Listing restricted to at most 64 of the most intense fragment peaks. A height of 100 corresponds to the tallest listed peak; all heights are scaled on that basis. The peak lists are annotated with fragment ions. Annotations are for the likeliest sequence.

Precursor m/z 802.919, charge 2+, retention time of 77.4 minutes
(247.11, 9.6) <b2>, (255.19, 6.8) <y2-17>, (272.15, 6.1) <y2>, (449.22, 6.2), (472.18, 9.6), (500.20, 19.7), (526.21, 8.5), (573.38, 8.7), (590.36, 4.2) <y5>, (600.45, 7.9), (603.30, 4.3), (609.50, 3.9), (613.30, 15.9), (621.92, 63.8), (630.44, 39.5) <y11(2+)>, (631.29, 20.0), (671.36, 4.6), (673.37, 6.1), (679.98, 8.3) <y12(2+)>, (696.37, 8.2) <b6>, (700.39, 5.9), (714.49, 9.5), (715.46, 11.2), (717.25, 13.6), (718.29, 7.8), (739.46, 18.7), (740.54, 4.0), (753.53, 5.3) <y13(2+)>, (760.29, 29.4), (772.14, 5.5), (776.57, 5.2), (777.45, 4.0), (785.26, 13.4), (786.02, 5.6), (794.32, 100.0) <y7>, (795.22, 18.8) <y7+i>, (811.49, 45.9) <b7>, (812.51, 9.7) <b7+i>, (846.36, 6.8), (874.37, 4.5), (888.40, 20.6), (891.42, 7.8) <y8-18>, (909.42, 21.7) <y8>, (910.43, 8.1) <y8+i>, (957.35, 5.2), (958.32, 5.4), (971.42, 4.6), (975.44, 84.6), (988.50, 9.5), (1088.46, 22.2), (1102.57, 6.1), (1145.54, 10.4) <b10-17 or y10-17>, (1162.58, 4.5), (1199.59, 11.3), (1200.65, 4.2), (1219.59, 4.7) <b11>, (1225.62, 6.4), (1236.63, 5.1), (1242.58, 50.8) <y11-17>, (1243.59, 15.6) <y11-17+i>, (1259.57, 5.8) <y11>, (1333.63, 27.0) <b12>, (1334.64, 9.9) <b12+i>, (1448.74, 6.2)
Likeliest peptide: VFVPPRDGFFGNPR
Match confidence: very strong, 99%
Mods: none; Calculated mass: 1603.8259 Da; Backbone bonds with an ion: 8 of 13; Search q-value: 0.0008; Precursor neutral mass: 1603.823 Da; Cleavage: one end was not made by the enzyme; Residues the ladder does not order: P4-R6, G8-F9, F10-G11, P13-R14

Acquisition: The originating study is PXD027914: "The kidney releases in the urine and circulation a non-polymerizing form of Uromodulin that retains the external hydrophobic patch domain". Origin (species): Homo sapiens. For digestion, trypsin was used. Peptides were fragmented with CID. Fragment tolerance: 0.5 m/z.